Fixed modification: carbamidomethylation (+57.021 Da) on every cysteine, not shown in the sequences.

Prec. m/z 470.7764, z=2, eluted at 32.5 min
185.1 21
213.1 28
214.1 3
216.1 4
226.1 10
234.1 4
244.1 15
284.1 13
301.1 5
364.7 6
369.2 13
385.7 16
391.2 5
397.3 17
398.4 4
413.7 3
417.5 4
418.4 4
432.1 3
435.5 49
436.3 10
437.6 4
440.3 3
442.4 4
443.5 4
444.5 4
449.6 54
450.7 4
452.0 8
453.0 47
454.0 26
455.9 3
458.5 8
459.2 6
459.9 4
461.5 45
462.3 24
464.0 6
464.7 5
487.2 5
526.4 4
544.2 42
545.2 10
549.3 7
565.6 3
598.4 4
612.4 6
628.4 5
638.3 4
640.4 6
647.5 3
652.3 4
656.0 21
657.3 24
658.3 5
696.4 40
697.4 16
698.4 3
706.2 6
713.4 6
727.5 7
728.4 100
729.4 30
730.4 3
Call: LVAIGDAPGK
Probability correct: 95%
Next best: nothing close
Modifications: none
Formula: C42H73N11O13
Monoisotopic mass: 939.5389 Da
Residues the ladder does not order: L1-V2, D6-A7, P8-K10
Peak identities: 728.4 y8; 461.5 p-H2O²⁺; 544.2 y6; 729.4 y8 isotope; 213.1 b2; 657.3 y7; 185.1 a2; 397.3 b4; 244.1 y5²⁺; 284.1 b3; 369.2 a4; 545.2 y6 isotope; 640.4 b7; 658.3 y7 isotope; 487.2 y5; 301.1 y3; 398.4 b4 isotope

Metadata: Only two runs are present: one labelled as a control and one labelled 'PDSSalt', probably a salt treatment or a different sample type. Cleaved with trypsin. For these spectra the fragmentation method was CID. The fragment scans are low resolution (about ±0.5 m/z).